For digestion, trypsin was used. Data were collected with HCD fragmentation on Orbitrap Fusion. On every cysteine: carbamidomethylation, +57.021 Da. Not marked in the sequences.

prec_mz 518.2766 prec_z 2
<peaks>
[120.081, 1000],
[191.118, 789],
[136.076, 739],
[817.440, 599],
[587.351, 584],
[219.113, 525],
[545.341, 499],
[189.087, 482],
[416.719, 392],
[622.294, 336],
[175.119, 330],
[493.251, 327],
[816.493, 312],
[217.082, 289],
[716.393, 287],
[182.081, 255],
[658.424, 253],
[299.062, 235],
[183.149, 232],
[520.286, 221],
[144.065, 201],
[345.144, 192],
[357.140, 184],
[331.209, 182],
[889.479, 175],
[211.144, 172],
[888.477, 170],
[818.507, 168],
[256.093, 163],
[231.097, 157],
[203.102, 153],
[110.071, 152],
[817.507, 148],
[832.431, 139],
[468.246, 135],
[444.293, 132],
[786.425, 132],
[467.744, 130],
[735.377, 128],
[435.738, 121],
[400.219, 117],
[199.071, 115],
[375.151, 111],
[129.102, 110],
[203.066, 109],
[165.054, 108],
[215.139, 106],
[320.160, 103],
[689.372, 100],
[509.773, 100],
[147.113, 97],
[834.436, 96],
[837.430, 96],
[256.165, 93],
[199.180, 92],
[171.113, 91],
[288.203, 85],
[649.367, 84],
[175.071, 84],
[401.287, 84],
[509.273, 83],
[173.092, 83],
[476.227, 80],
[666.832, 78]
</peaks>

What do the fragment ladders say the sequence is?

The precursor at m/z 518.2766 with charge 2+ has a neutral mass of 1034.539 Da.

y ions in order from the C-terminus, measured from water plus a proton (19.018):
y1 175.119: +156.101 = R
y2 288.203: +113.084 = L/I
y3 401.287: +113.084 = L/I
y ion 587.351: +186.064 = a gap that may be W, or A + D, or E + G (this step gives no order)
y ion 716.393: +129.042 = E
y ion 817.440: +101.047 = T
y ion 888.477: +71.037 = A
Delta mass, final y ion to intact peptide (MH+): 147.07 = F

With a proton (1.007) as the starting point, the b ladder from the N-terminus reads:
b2 219.113: +218.106 = a gap that may be A + F (this step gives no order)
b3 320.160: +101.047 = T

Sequence with mass gaps: FATE<186.064>LLR. Each L may be isoleucine.

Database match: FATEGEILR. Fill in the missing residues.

Gap 186.064 -> GE (186.064)
The whole peptide comes to 1034.540 Da, against 1034.539 measured.

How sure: confident, 99%
Peak labels: 120.081 is imm(F), 175.119 is y1, 191.118 is a2, 219.113 is b2, 288.203 is y2, 320.160 is b3, 400.219 is y7-18^2+, 401.287 is y3, 435.738 is y8-18^2+, 509.273 is p-18^2+, 509.773 is p-18^2+ iso1, 587.351 is y5, 716.393 is y6, 817.440 is y7, 888.477 is y8, 889.479 is y8 iso1
Likely also present: DTGTITLGVR/2 at m/z 516.79, with 217.082 is b2, 331.209 is y3, 375.151 is b4, 444.293 is y4, 545.341 is y5, 658.424 is y6, 816.493 is y8